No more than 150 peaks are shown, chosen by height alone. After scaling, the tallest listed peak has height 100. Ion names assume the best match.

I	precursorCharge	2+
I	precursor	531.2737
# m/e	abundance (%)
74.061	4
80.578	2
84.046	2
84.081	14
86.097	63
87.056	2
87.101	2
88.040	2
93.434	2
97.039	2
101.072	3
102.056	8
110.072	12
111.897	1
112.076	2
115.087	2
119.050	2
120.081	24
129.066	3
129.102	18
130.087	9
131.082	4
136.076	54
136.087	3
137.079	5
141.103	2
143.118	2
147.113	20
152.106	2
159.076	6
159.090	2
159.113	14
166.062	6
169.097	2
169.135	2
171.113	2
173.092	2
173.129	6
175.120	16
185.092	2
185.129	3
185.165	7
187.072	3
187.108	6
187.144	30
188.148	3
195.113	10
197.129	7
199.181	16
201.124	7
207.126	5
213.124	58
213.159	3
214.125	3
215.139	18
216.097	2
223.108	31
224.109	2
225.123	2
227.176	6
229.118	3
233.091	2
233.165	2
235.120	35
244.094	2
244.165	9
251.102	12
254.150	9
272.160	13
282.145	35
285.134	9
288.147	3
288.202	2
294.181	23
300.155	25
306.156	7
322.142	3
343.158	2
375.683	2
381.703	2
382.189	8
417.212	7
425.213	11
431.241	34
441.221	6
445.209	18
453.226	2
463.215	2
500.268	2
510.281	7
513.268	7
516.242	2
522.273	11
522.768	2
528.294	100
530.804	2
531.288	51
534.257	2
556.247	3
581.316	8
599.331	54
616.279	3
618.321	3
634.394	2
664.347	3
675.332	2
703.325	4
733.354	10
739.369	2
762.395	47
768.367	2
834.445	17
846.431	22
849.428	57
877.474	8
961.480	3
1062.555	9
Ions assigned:
147.113	y1 +K
294.181	y2 +F
431.241	y3 +H
528.294	y4 +P
599.331	y5 +A
762.395	y6 +Y
381.703	y6²⁺
849.428	y7 +S
425.213	y7²⁺
213.124	b2 +[Formyl]-LA
300.155	b3 +S
463.215	b4 +Y
534.257	b5 +A
768.367	b7 +PH
129.102	y1-H2O
130.087	y1-NH3
510.281	y4-H2O
195.113	b2-H2O
282.145	b3-H2O
445.209	b4-H2O
516.242	b5-H2O
375.683	b7-H2O²⁺
185.129	a2
272.160	a3
522.273	precursor-H2O²⁺
131.082	int(AS-CO)
141.103	int(AP-CO)
159.076	int(AS)
169.097	int(AP)
207.126	int(PH-CO)
223.108	int(SY-CO)
233.091	int(SY-H2O)
235.120	int(PH)
251.102	int(SY)
285.134	int(HF)
306.156	int(APH)
322.142	int(ASY)
382.189	int(PHF)
453.226	int(APHF)
84.081	imm. K-NH3
86.097	imm. L/I
110.072	imm. H
120.081	imm. F
136.076	imm. Y
87.101	imm. L/I M+1
137.079	imm. Y M+1
214.125	b2 M+1
224.109	int(SY-CO) M+1
Proposed peptide: [Formyl]-LASYAPHFK
Probability correct: 0.90
Close rivals: -
Molecular formula: C51H72N12O13 | Explained intensity: 68% | Cleavages seen: 7 of 8 | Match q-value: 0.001

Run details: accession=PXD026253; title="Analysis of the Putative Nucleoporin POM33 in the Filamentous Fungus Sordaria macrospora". The sample under study is from Sordaria macrospora. Protease for the digest: trypsin. Instrument = Q Exactive HF. Multiply charged fragments may be listed at their singly charged m/z, since the data were charge-deconvoluted.